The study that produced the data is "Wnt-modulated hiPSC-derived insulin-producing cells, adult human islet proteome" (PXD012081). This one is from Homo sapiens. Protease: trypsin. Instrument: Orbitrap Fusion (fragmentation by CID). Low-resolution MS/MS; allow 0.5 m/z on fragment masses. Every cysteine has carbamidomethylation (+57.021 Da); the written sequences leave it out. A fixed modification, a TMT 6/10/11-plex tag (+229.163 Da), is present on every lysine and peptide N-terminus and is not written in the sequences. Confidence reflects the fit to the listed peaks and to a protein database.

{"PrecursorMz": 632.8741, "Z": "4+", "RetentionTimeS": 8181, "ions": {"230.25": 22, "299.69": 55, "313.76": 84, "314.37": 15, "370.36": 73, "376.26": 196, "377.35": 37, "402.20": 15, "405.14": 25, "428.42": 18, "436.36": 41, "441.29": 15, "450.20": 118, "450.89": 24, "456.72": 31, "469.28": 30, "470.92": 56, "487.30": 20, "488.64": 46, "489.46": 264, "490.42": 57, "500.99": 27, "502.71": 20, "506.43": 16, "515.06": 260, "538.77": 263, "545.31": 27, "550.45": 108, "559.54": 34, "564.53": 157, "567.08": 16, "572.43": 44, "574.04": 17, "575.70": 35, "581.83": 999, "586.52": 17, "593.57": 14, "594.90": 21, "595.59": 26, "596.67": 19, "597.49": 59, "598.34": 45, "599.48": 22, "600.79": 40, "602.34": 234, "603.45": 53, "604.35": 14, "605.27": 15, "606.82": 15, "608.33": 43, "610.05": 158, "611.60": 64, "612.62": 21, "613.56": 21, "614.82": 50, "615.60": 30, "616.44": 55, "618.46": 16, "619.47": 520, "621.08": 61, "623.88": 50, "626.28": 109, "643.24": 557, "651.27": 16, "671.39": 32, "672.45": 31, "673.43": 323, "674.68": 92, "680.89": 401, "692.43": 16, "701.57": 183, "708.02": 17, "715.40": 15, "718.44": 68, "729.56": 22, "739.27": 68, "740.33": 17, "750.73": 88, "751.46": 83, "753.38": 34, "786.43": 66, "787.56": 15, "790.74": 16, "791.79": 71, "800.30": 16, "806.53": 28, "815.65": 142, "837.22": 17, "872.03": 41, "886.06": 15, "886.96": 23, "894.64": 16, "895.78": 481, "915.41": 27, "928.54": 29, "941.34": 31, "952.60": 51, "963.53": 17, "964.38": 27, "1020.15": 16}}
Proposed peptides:
- ATSHICEVEKEIALLK [confident, 99%]
Elemental formula: C104[13C]12H197N24[15N]3O32S | Calculated mass: 2527.4652 Da | Mass error: +0.8 ppm | Protein: CAP-Gly domain-containing linker protein 2 (CLIP2, Q9UDT6) | Protein's organism: Homo sapiens | Measured neutral mass: 2527.467 Da
Peak annotations:
| m/z | ion |
|---|---|
| 376.26 | y1 |
| 489.46 | y2 |
| 602.34 | y3 |
| 673.43 | y4 |
| 786.43 | y5 |
| 701.57 | y8(2+) |
| 750.73 | y9(2+) |
| 815.65 | y10(2+) |
| 895.78 | y11(2+) |
| 626.28 | b4 |
| 313.76 | b4(2+) |
| 739.27 | b5 |
| 450.20 | b6(2+) |
| 515.06 | b7(2+) |
| 564.53 | b8(2+) |
| 538.77 | b10(3+) |
| 872.03 | b11(2+) |
| 581.83 | b11(3+) |
| 928.54 | b12(2+) |
| 619.47 | b12(3+) |
| 643.24 | b13(3+) |
| 608.33 | b4-H2O |
| 680.89 | y13(3+) or b14(3+) |
| 377.35 | y1 isotope |
| 490.42 | y2 isotope |
| 603.45 | y3 isotope |
| 740.33 | b5 isotope |
| 787.56 | y5 isotope |